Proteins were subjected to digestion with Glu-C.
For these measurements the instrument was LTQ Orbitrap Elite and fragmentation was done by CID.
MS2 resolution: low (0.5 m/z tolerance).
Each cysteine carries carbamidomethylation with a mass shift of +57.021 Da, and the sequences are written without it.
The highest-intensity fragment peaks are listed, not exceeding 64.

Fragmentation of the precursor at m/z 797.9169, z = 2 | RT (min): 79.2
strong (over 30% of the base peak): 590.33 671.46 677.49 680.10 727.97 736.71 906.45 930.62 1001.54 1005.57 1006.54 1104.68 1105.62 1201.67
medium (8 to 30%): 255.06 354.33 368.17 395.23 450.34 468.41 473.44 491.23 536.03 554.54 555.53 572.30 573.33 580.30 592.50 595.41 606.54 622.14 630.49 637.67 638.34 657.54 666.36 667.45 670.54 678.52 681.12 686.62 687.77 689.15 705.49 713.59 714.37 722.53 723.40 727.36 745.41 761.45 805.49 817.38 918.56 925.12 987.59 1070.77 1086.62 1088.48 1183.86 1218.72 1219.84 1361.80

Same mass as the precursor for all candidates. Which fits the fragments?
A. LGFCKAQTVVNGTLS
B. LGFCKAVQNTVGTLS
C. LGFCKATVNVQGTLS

A fits best. A count of matched b and y ions gives 13 for A, 7 for B and 8 for C.

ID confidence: 99%
Fragment assignments:
ion	m/z
y5	491.23
y6	590.33
y9	918.56
b6	677.49
b7	805.49
b8	906.45
b9	1005.57
b10	1104.68
b11	1218.72
y6-H2O	572.30
b9-H2O	987.59
b10-H2O	1086.62
b11-NH3	1201.67
a4	450.34
b9 iso1	1006.54
b10 iso1	1105.62
b11 iso1	1219.84